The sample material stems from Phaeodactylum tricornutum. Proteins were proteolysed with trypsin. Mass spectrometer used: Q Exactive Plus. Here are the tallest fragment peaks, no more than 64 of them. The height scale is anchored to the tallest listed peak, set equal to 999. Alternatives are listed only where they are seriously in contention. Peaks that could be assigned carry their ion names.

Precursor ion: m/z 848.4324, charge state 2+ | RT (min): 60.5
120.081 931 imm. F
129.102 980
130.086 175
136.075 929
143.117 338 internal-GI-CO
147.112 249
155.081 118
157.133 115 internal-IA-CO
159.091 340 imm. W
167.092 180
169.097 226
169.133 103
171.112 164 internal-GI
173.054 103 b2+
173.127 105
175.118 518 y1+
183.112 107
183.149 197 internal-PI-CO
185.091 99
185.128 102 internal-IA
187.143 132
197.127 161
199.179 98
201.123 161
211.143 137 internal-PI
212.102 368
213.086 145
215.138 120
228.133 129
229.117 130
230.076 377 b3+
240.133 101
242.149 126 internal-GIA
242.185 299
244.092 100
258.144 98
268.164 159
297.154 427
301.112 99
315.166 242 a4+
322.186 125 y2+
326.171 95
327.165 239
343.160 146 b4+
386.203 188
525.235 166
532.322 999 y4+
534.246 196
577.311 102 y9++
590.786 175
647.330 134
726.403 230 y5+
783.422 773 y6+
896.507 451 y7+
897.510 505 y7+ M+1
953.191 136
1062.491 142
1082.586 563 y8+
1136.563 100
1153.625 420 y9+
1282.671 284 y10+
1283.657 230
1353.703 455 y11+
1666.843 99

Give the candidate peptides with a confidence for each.
1. GDGIAEAWLGH(+57.02)PIFR	probable, 90%